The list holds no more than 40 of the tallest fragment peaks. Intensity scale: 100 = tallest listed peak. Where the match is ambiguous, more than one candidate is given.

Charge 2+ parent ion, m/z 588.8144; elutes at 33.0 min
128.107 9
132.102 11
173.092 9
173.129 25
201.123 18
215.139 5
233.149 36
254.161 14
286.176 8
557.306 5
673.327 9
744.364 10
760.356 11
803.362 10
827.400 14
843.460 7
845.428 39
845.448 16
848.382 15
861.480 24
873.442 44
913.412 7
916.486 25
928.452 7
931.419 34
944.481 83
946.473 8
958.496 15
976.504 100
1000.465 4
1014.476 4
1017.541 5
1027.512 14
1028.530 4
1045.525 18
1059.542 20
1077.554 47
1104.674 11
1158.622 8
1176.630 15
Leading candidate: VTDSNRSIATL
Match confidence: 99%
Mass error: -0.3 ppm
Explained intensity: 73%
Cleavages seen: 8 of 10
Precursor neutral mass: 1175.614 Da
Identified fragments:
128.107 9 n/a
132.102 11 y(1)
173.092 9 internal AT
173.129 25 a(2)
201.123 18 b(2)
215.139 5 y(2)-H2O
233.149 36 y(2)
254.161 14 n/a
286.176 8 y(3)-H2O
557.306 5 n/a
673.327 9 b(6)
744.364 10 n/a
760.356 11 b(7)
803.362 10 n/a
827.400 14 n/a
843.460 7 y(8)-H2O
845.428 39 n/a
845.448 16 a(8)
848.382 15 n/a
861.480 24 y(8)
873.442 44 b(8)
913.412 7 n/a
916.486 25 a(9)
928.452 7 n/a
931.419 34 n/a
944.481 83 b(9)
946.473 8 n/a
958.496 15 y(9)-H2O
976.504 100 y(9)
1000.465 4 n/a
1014.476 4 n/a
1017.541 5 n/a
1027.512 14 b(10)-H2O
1028.530 4 n/a
1045.525 18 b(10)
1059.542 20 y(10)-H2O
1077.554 47 y(10)
1104.674 11 n/a
1158.622 8 n/a
1176.630 15 p

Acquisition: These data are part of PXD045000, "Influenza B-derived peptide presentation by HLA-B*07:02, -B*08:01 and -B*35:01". Species of origin: Homo sapiens. Was there a digestion step? No, the peptides were measured without protease treatment. Instrument = Q Exactive.